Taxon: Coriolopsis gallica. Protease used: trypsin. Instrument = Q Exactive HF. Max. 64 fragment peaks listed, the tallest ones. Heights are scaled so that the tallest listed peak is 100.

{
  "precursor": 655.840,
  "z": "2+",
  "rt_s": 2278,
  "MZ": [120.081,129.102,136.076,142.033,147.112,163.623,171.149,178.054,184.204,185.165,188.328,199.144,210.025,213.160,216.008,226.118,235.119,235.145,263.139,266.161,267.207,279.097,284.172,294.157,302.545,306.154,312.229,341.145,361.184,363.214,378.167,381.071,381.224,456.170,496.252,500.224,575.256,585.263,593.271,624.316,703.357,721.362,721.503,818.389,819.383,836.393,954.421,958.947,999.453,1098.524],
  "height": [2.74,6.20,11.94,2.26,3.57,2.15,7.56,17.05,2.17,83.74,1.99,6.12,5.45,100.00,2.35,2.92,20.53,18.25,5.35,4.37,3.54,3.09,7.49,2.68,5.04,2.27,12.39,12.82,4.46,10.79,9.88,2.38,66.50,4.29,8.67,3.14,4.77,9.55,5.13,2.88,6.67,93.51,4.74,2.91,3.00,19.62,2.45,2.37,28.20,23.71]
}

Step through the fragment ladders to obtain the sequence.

The precursor is at m/z 655.840, its charge is 2+, and its neutral mass is 1309.665 Da.

y series read C-terminus first; origin at water plus a proton (19.018):
y1 147.112: +128.094 = K
y2 284.172: +137.060 = H
y3 381.224: +97.052 = P
y4 496.252: +115.028 = D
y5 624.316: +128.064 = Q
y6 721.362: +97.046 = P
y7 836.393: +115.031 = D
y8 999.453: +163.060 = Y
y9 1098.524: +99.071 = V
What is left from the last y ion to MH+: 212.15 = a gap that may be L/I + V (this step gives no order)

Stepping through the b ions from the N-terminus, beginning from a proton (1.007):
b2 213.160: +212.153 = a gap that may be L/I + V (this step gives no order)
b3 312.229: +99.069 = V

Sequence with mass gaps: (212.153 Da)VYDPQDPHK.

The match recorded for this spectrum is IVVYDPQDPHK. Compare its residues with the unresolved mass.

- IV: calculated 212.152, observed 212.153
Calculated mass 1309.667 Da; observed 1309.665 Da.

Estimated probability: 99%
Fragment annotation: y1-H2O 129.102 | imm Y 136.076 | y1 147.112 | internal VV-CO 171.149 | a2 185.165 | internal VV 199.144 | b2 213.160 | internal PQ 226.118 | internal PH 235.119 | internal VY-CO 235.145 | internal VY 263.139 | y2-H2O 266.161 | internal YD 279.097 | y2 284.172 | b3 312.229 | internal DPQ 341.145 | y6(2+) 361.184 | y3-H2O 363.214 | internal VYD 378.167 | y3 381.224 | internal DPQD 456.170 | y4 496.252 | y8(2+) 500.224 | internal PQDPH 575.256 | y5 624.316 | y6-H2O 703.357 | y6 721.362 | y7-H2O 818.389 | y7-H2O+i 819.383 | y7 836.393 | y8 999.453 | y9 1098.524